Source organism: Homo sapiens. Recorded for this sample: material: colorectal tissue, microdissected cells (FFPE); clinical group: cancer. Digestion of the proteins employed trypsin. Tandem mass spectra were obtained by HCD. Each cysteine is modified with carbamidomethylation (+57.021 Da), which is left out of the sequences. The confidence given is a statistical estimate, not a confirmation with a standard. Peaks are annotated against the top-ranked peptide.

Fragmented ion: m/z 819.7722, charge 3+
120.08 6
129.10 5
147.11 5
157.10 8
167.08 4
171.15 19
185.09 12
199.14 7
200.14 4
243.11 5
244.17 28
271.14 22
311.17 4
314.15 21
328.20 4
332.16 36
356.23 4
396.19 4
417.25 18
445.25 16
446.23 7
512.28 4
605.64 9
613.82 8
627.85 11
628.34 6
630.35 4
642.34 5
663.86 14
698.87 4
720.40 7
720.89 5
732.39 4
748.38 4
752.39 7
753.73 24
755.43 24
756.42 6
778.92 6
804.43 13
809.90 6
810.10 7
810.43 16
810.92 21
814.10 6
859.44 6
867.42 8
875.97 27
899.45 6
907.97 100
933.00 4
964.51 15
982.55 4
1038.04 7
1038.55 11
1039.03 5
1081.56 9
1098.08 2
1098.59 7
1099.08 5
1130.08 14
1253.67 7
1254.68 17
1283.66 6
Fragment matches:
147.11	y1 +K
752.39	y16²⁺
809.90	y17²⁺ +D
859.44	y18²⁺ +V
907.97	y19²⁺ +P
964.51	y20²⁺ +L
1038.04	y21²⁺ +F
1081.56	y22²⁺ +S
1130.08	y23²⁺ +P
753.73	y23³⁺
199.14	b2 +VV
1283.66	b13
129.10	y1-H2O
200.14	y2-H2O
875.97	y19-CH4SO²⁺
899.45	y19-NH3²⁺
1098.08	y23-CH4SO²⁺
1038.55	b22-NH3²⁺
171.15	a2
814.10	p-NH3³⁺
243.11	QGG internal
271.14	NGV internal
314.15	PSF-H2O internal
332.16	PSF internal
445.25	PSFL internal
120.08	imm(F)
Possible peptides:
- VVPSFLPVDQGGSLVGRNGVGGM(+15.99)AK 90%
Elemental formula: C107H177N31O33S
Mass error: +4.1 ppm
Backbone bonds with an ion: 10 of 24
Protein: Desmoglein-2 (DSG2, Q14126)
Protein positions: 668-692
Precursor neutral mass: 2456.295 Da
Order taken from the database: Q10-S13, L14-A24